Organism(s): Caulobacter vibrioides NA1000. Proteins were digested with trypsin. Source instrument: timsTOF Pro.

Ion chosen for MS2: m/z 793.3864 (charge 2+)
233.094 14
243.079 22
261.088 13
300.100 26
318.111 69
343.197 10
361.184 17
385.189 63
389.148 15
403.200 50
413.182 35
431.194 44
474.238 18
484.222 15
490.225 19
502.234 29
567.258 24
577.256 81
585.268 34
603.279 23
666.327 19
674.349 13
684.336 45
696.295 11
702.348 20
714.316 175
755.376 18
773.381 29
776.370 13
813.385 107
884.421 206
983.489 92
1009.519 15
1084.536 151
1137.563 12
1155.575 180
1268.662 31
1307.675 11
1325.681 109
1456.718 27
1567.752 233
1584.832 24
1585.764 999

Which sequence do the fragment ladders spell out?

The precursor at m/z 793.3864 with charge 2+ has a neutral mass of 1584.758 Da.

y ladder (C-terminus first), start = water + proton (19.018):
y(n) 361.184: +342.166 = a gap consistent with R + W
y(n) 490.225: +129.041 = E
y(n) 577.256: +87.031 = S
y(n) 714.316: +137.060 = H
y(n) 813.385: +99.069 = V
y(n) 884.421: +71.036 = A
y(n) 983.489: +99.068 = V
y(n) 1084.536: +101.047 = T
y(n) 1155.575: +71.039 = A
y(n) 1268.662: +113.087 = L/I
y(n) 1325.681: +57.019 = G
y(n) 1456.718: +131.037 = M
Gap from the last y ion to MH+: 129.05 = E

b series from the N-terminal end, starting value H+ (1.007):
b2 261.088: +260.081 = a gap consistent with E + M
b3 318.111: +57.023 = G
b4 431.194: +113.083 = L/I
b5 502.234: +71.040 = A
b6 603.279: +101.045 = T
b7 702.348: +99.069 = V
b8 773.381: +71.033 = A
b10 1009.519: +236.138 = a gap consistent with H + V

Sequence with mass gaps: EMGLATVAVHSE[gap 342.166]. Read L as L or I.

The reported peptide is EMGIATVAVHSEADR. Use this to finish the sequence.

The gap of 342.166 is ADR, calculated 342.165.
Its calculated mass is 1584.757 Da, and the precursor gives 1584.758.

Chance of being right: 99%
Assignments:
a2 233.094
b2-H2O 243.079
b2 261.088
b3-H2O 300.100
b3 318.111
int GIAT 343.197
y3 361.184
a4 403.200
b4-H2O 413.182
b4 431.194
a5 474.238
b5-H2O 484.222
y4 490.225
b5 502.234
y5 577.256
b6-H2O 585.268
b6 603.279
a7 674.349
b7-H2O 684.336
b7 702.348
y6 714.316
b8-H2O 755.376
b8 773.381
y7 813.385
y8 884.421
y9 983.489
b10 1009.519
y10 1084.536
y11-H2O 1137.563
y11 1155.575
y12 1268.662
y13-H2O 1307.675
y13 1325.681
y14 1456.718
precursor 1585.764